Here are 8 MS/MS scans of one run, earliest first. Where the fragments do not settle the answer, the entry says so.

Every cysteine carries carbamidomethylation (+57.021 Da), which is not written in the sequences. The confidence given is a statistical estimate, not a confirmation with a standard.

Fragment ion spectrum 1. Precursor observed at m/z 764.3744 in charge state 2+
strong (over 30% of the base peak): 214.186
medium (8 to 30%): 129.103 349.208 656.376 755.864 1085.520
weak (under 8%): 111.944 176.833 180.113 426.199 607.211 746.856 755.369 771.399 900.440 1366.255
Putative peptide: QGKEGQEN(deam)GHITTK - 90%
Monoisotopic mass: 1526.7325 Da | Error: +1.1 ppm | Intensity explained: 46% | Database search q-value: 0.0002
Fragment ions:
349.208,y3
656.376,y6
771.399,y7
900.440,y8
1085.520,y10
129.103,y1-H2O
426.199,b4-NH3
755.369,parent-H2O++
755.864,parent-NH3++

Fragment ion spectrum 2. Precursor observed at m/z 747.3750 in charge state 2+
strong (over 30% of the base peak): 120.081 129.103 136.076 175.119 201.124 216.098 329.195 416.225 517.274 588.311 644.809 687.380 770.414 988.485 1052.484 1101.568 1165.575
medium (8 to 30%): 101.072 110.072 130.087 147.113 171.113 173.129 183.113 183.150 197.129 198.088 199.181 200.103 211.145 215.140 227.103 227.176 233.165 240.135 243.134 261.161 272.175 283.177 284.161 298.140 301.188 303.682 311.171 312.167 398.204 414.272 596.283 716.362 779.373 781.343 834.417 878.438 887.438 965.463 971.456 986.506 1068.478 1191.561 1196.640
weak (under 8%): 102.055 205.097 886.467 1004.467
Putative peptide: AGSLLW(diox)M(ox)VATSPGR - 90%
Monoisotopic mass: 1492.7344 Da | Error: +0.7 ppm | Intensity explained: 44% | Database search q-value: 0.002
Fragment ions:
175.119,y1
329.195,y3
416.225,y4
517.274,y5
588.311,y6
687.380,y7
834.417,y8
1052.484,y9
216.098,b3
312.167,y3-NH3
770.414,y8-CH4SO
988.485,y9-CH4SO
1101.568,y10-CH4SO
198.088,b3-H2O
311.171,b4-H2O
101.072,a2

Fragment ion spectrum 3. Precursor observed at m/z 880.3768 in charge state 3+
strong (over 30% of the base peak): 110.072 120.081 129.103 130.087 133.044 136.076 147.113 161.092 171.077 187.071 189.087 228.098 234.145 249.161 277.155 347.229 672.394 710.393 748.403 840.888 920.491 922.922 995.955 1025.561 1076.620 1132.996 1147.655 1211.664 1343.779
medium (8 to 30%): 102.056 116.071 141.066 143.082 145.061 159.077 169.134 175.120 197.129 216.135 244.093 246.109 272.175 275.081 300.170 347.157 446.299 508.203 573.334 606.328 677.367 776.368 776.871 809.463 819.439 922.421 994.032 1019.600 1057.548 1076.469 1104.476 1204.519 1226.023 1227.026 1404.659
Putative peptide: TSGEGGCFYEFEW(diox)HTAAACVLSK - 90%
Monoisotopic mass: 2638.1104 Da | Error: -0.7 ppm | Intensity explained: 65% | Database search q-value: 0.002
Fragment ions:
147.113,y1
234.145,y2
347.229,y3
446.299,y4
606.328,y5
677.367,y6
748.403,y7
819.439,y8
920.491,y9
1057.548,y10
1404.659,y12
776.368,y13++
840.888,y14++
922.421,y15++
995.955,y16++
1104.476,y18++
1132.996,y19++
1226.023,y21++
189.087,b2
246.109,b3
129.103,y1-H2O
130.087,y1-NH3
216.135,y2-H2O
171.077,b2-H2O
228.098,b3-H2O
161.092,a2
143.082,AA internal
145.061,SG internal
159.077,GE-CO internal
187.071,GE internal
244.093,GEG internal
275.081,GGC internal
102.056,E immonium
110.072,H immonium
120.081,F immonium
133.044,C(cam) immonium
136.076,Y immonium
776.871,y13++ 13C

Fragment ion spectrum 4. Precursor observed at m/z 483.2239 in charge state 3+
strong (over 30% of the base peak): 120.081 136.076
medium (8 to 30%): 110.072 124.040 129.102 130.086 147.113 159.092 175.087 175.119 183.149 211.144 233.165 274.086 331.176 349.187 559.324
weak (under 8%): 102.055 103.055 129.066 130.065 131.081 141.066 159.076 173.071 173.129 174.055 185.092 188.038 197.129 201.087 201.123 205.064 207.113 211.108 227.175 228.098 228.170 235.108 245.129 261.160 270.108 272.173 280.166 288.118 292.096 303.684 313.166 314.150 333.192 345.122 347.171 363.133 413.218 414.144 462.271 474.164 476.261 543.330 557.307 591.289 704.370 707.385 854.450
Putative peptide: GM(ox)SAEYSFPIW(ox)K - 75%
Fragment ions:
147.113,y1
349.187,y2
462.271,y3
559.324,y4
280.166,y4++
205.064,b2
292.096,b3
363.133,b4
129.102,y1-H2O
130.086,y1-NH3
331.176,y2-H2O
141.066,b2-CH4SO
228.098,b3-CH4SO
274.086,b3-H2O
345.122,b4-H2O
474.164,b5-H2O
131.081,SA-CO internal
159.076,SA internal
183.149,PI-CO internal
201.087,AE internal
207.113,SF-CO internal
211.144,PI internal
235.108,SF internal
245.129,FP internal
270.108,SAE-H2O internal
288.118,SAE internal
413.218,PIW(ox) internal
102.055,E immonium
120.081,F immonium
136.076,Y immonium
159.092,W immonium

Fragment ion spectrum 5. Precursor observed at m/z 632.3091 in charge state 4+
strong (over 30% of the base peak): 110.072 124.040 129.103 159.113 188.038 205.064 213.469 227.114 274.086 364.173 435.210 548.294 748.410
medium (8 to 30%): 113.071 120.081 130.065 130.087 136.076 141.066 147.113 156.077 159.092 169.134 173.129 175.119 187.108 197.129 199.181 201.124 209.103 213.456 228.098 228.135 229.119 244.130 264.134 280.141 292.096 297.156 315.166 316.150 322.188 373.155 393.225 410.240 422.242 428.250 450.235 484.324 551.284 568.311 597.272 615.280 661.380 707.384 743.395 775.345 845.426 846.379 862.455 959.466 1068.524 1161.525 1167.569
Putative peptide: GM(ox)SVSDLADKLSTDDLNSLIAHAH - 90%
Monoisotopic mass: 2525.2068 Da | Error: +0.2 ppm | Intensity explained: 43% | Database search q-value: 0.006
Fragment ions:
156.077,y1
227.114,y2
364.173,y3
435.210,y4
548.294,y5
661.380,y6
748.410,y7
862.455,y8
1068.524,y20++
205.064,b2
292.096,b3
209.103,y2-H2O
845.426,y8-NH3
141.066,b2-CH4SO
228.098,b3-CH4SO
274.086,b3-H2O
373.155,b4-H2O
280.141,AHA internal
315.166,ADK internal
316.150,SDL internal
322.188,IAH internal
393.225,IAHA internal
428.250,LADK internal
110.072,H immonium

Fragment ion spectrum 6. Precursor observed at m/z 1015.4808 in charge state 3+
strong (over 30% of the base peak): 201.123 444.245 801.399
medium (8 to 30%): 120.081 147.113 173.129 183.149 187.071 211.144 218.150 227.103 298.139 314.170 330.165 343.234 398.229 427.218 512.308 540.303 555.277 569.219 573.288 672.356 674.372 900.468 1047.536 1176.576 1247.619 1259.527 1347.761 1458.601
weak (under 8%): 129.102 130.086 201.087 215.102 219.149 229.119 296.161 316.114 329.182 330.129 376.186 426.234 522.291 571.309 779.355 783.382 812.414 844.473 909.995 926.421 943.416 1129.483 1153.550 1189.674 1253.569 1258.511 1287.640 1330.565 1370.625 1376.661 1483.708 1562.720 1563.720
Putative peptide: SLEPLPS(fo)SGPDFGGLGEEAEFVEVEPEAK - 40%; SLEPLPSS(fo)GPDFGGLGEEAEFVEVEPEAK - 40%
The site of the modification is ambiguous.
Fragment ions for the leading candidate:
147.113,y1
218.150,y2
444.245,y4
573.288,y5
672.356,y6
801.399,y7
900.468,y8
1047.536,y9
1176.576,y10
1247.619,y11
1376.661,y12
1562.720,y14
201.123,b2
330.165,b3
427.218,b4
540.303,b5
129.102,y1-H2O
130.086,y1-NH3
329.182,y3-H2O
426.234,y4-H2O
555.277,y5-H2O
783.382,y7-H2O
522.291,b5-H2O
173.129,a2
512.308,a5
183.149,PL-CO internal
187.071,GE internal
201.087,EA internal
211.144,PL internal
227.103,EP internal
229.119,VE internal
298.139,PEA internal
316.114,GEE internal
330.129,EEA internal
376.186,EFV internal
569.219,PS(fo)SGPD internal
120.081,F immonium
1563.720,y14 13C

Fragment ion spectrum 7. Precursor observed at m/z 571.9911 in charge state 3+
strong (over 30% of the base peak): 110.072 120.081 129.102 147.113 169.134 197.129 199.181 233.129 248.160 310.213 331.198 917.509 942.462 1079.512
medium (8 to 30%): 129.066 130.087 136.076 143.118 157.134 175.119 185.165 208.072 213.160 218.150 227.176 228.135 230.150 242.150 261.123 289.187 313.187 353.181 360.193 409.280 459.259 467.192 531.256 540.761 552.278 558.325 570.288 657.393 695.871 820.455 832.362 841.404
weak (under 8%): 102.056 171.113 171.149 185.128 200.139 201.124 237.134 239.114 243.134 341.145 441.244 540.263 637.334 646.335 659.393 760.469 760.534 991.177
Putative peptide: LLPVLVHTFW(diox)IDTK - 85%
Monoisotopic mass: 1712.9501 Da | Error: +0.8 ppm | Intensity explained: 47% | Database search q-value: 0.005
Fragment ions:
147.113,y1
248.160,y2
841.404,y6
942.462,y7
1079.512,y8
540.263,y8++
646.335,y10++
695.871,y11++
227.176,b2
129.102,y1-H2O
130.087,y1-NH3
230.150,y2-H2O
531.256,y8-H2O++
637.334,y10-H2O++
199.181,a2
310.213,LPV internal
409.280,PVLV internal
467.192,TFW(diox) internal
110.072,H immonium
120.081,F immonium
540.761,y8++ 13C

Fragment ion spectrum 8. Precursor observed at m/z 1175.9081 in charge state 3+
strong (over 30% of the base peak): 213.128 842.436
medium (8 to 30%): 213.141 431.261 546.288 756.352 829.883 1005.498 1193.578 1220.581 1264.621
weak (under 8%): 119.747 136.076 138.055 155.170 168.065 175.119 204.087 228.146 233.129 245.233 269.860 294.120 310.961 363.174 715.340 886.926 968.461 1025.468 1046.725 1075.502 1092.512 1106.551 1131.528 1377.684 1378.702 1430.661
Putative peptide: ARPGM(ox)VSTFEQYQFLYDVIASTYPAQN(deam)GQVK - 80%; ARP(ox)GMVSTFEQYQFLYDVIASTYPAQN(deam)GQVK - 10%
The site of the modification is ambiguous.
Fragment ions for the leading candidate:
431.261,y4
546.288,y5
842.436,y8
1005.498,y9
1106.551,y10
1193.578,y11
1264.621,y12
1377.684,y13
228.146,b2
1092.512,b10
1220.581,b11
756.352,b13++
829.883,b14++
1025.468,b17++
136.076,Y immonium

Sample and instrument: Sample details: material: SDS-PAGE gel band of immunoprecipitate; treatment: immunoprecipitation with monoclonal antibody; extract: antibody pull-down, in-gel digest. The proteins were cleaved with trypsin. The data were collected using HCD fragmentation.